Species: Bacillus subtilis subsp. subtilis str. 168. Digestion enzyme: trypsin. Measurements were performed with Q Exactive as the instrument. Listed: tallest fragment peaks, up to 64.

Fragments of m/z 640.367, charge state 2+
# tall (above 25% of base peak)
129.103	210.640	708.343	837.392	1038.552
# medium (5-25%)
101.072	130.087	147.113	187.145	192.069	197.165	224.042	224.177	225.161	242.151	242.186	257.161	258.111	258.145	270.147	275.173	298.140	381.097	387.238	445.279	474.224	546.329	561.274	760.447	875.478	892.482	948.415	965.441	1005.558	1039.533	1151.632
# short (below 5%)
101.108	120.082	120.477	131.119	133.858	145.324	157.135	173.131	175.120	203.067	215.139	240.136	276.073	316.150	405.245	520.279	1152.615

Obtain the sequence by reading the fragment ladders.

Precursor neutral mass is 1278.719 Da (m/z 640.367, charge state 2+).

y series, read from the C-terminus, beginning at water plus a proton (19.018):
y1 147.113: +128.095 = K
y2 275.173: +128.060 = Q
y4 445.279: +170.106 = a gap consistent with A + V, or G + L/I
y5 546.329: +101.050 = T
y7 760.447: +214.118 = a gap consistent with L/I + T
y8 875.478: +115.031 = D
y9 1038.552: +163.074 = Y
y10 1151.632: +113.080 = L/I
Whole peptide (MH+) minus the last y ion: 128.09 = K

b ions read from the N-terminal end; the starting point is a proton (1.007):
b2 242.186: +241.179 = a gap consistent with K + L/I
b3 405.245: +163.059 = Y
b4 520.279: +115.034 = D
b(n) 892.482: +372.203 = residues left unassigned
b(n) 1005.558: +113.076 = L/I
How far from the last b ion to MH+ minus water? 256.16 = a gap consistent with K + Q

Between the cleavages of b 892.482 and y 445.279, by the precursor mass: 57.03 = G

Result: KLYD[214.118 Da]TGLQK, incomplete where a mass is shown. Any L could be I.

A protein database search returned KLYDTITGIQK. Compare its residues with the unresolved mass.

TI weighs 214.132, for the gap of 214.118.
The peptide's calculated mass is 1278.718 Da.

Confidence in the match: 99%
Annotated peaks:
  101.072 Q immonium
  101.108 a1
  129.103 y1-H2O
  130.087 y1-NH3
  147.113 y1
  224.177 b2-H2O
  225.161 b2-NH3
  242.186 b2
  257.161 y2-H2O
  258.145 y2-NH3
  275.173 y2
  387.238 b3-H2O
  405.245 b3
  445.279 y4
  520.279 b4
  546.329 y5
  760.447 y7
  875.478 y8
  892.482 b8
  1005.558 b9
  1038.552 y9
  1151.632 y10